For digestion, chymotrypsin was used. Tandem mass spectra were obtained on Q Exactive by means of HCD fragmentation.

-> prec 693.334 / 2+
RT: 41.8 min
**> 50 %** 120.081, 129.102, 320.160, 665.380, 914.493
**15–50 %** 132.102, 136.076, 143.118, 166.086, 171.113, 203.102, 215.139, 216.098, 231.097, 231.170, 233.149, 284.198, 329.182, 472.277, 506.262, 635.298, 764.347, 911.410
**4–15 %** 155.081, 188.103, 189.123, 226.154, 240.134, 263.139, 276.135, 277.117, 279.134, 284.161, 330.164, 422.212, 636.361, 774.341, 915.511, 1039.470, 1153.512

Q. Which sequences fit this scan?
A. TEKFEEFQNTL
Certainty: 99%

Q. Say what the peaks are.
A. y1 = 132.102 | y2 = 233.149 | b2 = 231.097 | b4 = 506.262 | b5 = 635.298 | b6 = 764.347 | b7 = 911.410 | b8 = 1039.470 | b9 = 1153.512 | y2-H2O = 215.139 | y3-H2O = 329.182 | y3-NH3 = 330.164 | a2 = 203.102 | imm F = 120.081

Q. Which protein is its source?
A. Alpha-taxilin (TXLNA, P40222), residues 391 to 401.

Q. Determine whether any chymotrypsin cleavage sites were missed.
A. 2 missed, following F4 and F7.

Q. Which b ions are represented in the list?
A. b2, b4, b5, b6, b7, b8 and b9.